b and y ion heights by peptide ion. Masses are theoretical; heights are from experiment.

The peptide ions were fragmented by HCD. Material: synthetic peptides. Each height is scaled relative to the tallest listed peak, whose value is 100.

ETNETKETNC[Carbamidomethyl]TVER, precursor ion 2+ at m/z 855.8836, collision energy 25
175.119 | 32 [y1],
231.098 | 6 [b2],
304.162 | 16 [y2],
345.140 | 20 [b3],
403.230 | 5 [y3],
474.183 | 19 [b4],
504.278 | 9 [y4],
568.772 | 10 [y9++],
575.231 | 29 [b5],
619.296 | 31 [y10++],
664.308 | 13 [y5],
683.817 | 19 [y11++],
703.326 | 8 [b6],
740.838 | 56 [y12++],
778.351 | 25 [y6],
791.362 | 62 [y13++],
832.368 | 22 [b7],
879.399 | 67 [y7],
933.416 | 7 [b8],
1008.441 | 100 [y8],
1047.459 | 4 [b9],
1136.536 | 65 [y9],
1207.490 | 6 [b10],
1237.584 | 49 [y10],
1366.627 | 11 [y11],
1480.670 | 5 [y12],
1536.648 | 9 [b13]

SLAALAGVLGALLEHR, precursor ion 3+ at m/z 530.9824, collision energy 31
175.119 | 9 [y1],
201.123 | 60 [b2],
272.160 | 29 [b3],
312.178 | 18 [y2],
334.198 | 1 [y5++],
343.198 | 11 [b4],
369.716 | 2 [y6++],
398.227 | 8 [y7++],
441.220 | 15 [y3],
454.769 | 17 [y8++],
504.303 | 4 [y9++],
527.319 | 1 [b6],
532.814 | 19 [y10++],
554.305 | 22 [y4],
568.333 | 26 [y11++],
584.340 | 2 [b7],
624.875 | 17 [y12++],
660.393 | 12 [y13++],
667.389 | 22 [y5],
683.409 | 1 [b8],
695.912 | 23 [y14++],
738.426 | 17 [y6],
795.447 | 100 [y7],
908.531 | 74 [y8],
1007.600 | 8 [y9],
1064.621 | 27 [y10],
1135.658 | 13 [y11],
1248.742 | 1 [y12]

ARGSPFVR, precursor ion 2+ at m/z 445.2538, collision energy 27
175.119 | 100 [y1],
228.146 | 23 [b2],
274.187 | 7 [y2],
308.664 | 7 [b6++],
409.735 | 7 [y7++],
518.309 | 28 [y4],
605.341 | 5 [y5],
616.320 | 65 [b6],
662.362 | 91 [y6],
715.389 | 54 [b7]

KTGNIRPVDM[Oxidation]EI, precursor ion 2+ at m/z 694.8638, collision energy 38
132.102 | 35 [y1],
230.150 | 33 [b2],
261.145 | 6 [y2],
287.171 | 8 [b3],
335.703 | 6 [b6++],
384.230 | 6 [b7++],
401.214 | 5 [b4],
408.180 | 17 [y3],
433.764 | 8 [b8++],
491.277 | 82 [b9++],
514.298 | 18 [b5],
564.795 | 14 [b10++],
629.316 | 14 [b11++],
670.399 | 44 [b6],
719.328 | 18 [y6],
866.521 | 23 [b8],
875.429 | 21 [y7],
981.548 | 100 [b9],
988.513 | 12 [y8],
1102.556 | 18 [y9],
1128.583 | 7 [b10],
1159.578 | 39 [y10],
1260.625 | 32 [y11]

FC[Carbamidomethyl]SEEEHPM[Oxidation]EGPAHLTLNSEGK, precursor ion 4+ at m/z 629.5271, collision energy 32
147.113 | 17 [y1],
204.134 | 66 [y2],
308.106 | 57 [b2],
333.177 | 7 [y3],
395.138 | 3 [b3],
420.209 | 13 [y4],
499.767 | 28 [y9++],
524.181 | 1 [b4],
532.928 | 14 [y15+++],
534.252 | 20 [y5],
552.214 | 5 [b14+++],
578.614 | 8 [y16+++],
583.812 | 5 [y11++],
589.908 | 1 [b15+++],
612.323 | 21 [y12++],
621.628 | 6 [y17+++],
647.336 | 22 [y6],
661.285 | 4 [b17+++],
664.642 | 12 [y18+++],
676.844 | 4 [y13++],
699.300 | 3 [b18+++],
707.657 | 14 [y19+++],
736.667 | 100 [y20+++],
748.384 | 78 [y7],
759.287 | 3 [b13++],
790.011 | 29 [y21+++],
790.332 | 43 [b21+++],
798.888 | 55 [y15++],
827.817 | 1 [b14++],
861.468 | 47 [y8],
867.417 | 7 [y16++],
919.325 | 3 [b7],
931.939 | 3 [y17++],
996.460 | 4 [y18++],
998.527 | 9 [y9],
1048.446 | 1 [b18++],
1060.981 | 2 [y19++],
1069.564 | 3 [y10],
1104.497 | 1 [y20++],
1166.616 | 3 [y11],
1223.638 | 3 [y12],
1352.680 | 1 [y13]

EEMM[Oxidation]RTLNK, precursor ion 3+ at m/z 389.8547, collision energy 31
147.113 | 100 [y1],
261.156 | 50 [y2],
316.198 | 43 [y5++],
374.240 | 9 [y3],
389.716 | 64 [y6++],
455.236 | 45 [y7++],
475.287 | 9 [y4],
519.757 | 7 [y8++]

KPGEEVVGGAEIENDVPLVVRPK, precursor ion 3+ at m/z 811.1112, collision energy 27
147.113 | 1 [y1],
226.155 | 4 [b2],
244.166 | 4 [y2],
400.267 | 6 [y3],
404.774 | 36 [y7++],
412.219 | 1 [b4],
454.308 | 8 [y8++],
462.743 | 1 [b10++],
499.335 | 8 [y4],
511.821 | 1 [y9++],
527.264 | 10 [b11++],
541.262 | 1 [b5],
568.843 | 3 [y10++],
583.806 | 5 [b12++],
598.404 | 7 [y5],
633.364 | 4 [y11++],
640.330 | 4 [b6],
648.328 | 6 [b13++],
689.906 | 3 [y12++],
705.349 | 3 [b14++],
711.488 | 5 [y6],
739.398 | 8 [b7],
762.862 | 35 [b15++],
796.420 | 3 [b8],
808.540 | 100 [y7],
818.457 | 1 [y15++],
846.968 | 1 [y16++],
853.441 | 2 [b9],
896.502 | 1 [y17++],
907.609 | 6 [y8],
924.479 | 6 [b10],
1022.636 | 4 [y9],
1053.521 | 19 [b11],
1094.584 | 2 [b21++],
1136.679 | 7 [y10],
1152.116 | 2 [y22++],
1166.605 | 9 [b12],
1265.721 | 4 [y11],
1295.648 | 4 [b13],
1378.805 | 1 [y12],
1409.691 | 1 [b14],
1524.718 | 4 [b15],
1623.786 | 5 [b16]

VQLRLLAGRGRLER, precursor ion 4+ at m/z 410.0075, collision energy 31
175.119 | 19 [y1],
228.134 | 8 [b2],
249.163 | 2 [b4++],
281.835 | 1 [y7+++],
304.162 | 1 [y2],
305.514 | 2 [y8+++],
305.705 | 1 [b5++],
315.688 | 2 [y5++],
343.209 | 2 [y9+++],
380.904 | 2 [y10+++],
407.595 | 5 [b11+++],
417.246 | 3 [y3],
422.249 | 3 [y7++],
432.937 | 3 [y11+++],
457.768 | 9 [y8++],
470.632 | 52 [y12+++],
488.304 | 6 [b13+++],
497.319 | 2 [b4],
504.327 | 1 [b9++],
513.318 | 100 [y13+++],
514.310 | 8 [y9++],
570.852 | 3 [y10++],
610.404 | 3 [b5],
610.889 | 1 [b11++]

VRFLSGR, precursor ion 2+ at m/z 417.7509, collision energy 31
175.119 | 31 [y1],
232.140 | 6 [y2],
256.177 | 20 [b2],
290.166 | 1 [y5++],
302.184 | 1 [b5++],
319.172 | 23 [y3],
330.695 | 1 [b6++],
368.217 | 18 [y6++],
403.245 | 13 [b3],
432.257 | 32 [y4],
516.329 | 16 [b4],
579.325 | 100 [y5],
603.361 | 13 [b5],
660.383 | 17 [b6]